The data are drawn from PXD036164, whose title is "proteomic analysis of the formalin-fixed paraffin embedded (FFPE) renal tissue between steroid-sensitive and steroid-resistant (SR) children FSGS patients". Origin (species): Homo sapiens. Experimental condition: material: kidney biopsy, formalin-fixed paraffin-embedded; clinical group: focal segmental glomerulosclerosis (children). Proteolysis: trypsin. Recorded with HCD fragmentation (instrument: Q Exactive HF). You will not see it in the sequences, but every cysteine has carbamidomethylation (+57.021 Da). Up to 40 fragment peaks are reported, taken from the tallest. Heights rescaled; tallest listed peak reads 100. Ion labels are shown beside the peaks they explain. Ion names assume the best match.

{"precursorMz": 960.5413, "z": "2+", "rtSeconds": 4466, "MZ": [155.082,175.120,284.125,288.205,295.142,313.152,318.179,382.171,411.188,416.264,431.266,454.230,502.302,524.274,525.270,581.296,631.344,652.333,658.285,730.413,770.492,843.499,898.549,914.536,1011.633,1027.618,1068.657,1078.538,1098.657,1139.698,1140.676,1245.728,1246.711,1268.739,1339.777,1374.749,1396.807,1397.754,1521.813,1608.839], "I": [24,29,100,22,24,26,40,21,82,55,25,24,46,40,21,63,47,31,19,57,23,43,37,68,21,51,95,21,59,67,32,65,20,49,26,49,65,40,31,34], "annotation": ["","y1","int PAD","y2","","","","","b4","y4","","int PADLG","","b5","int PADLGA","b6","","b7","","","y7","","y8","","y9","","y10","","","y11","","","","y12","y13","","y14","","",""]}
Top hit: [+27.9949]-VPADLGAEAGLQQLLGALR
Reliability: fairly confident
Chemical formula: C84H142N24O27
Calculated mass: 1919.0476 Da
Mass error: +10.6 ppm
Explained intensity: 50%
Backbone bonds with an ion: 12 of 18
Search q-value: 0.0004
Protein's organism: Homo sapiens
Residues the ladder does not order: V1-D4, Q13-L15, G16-A17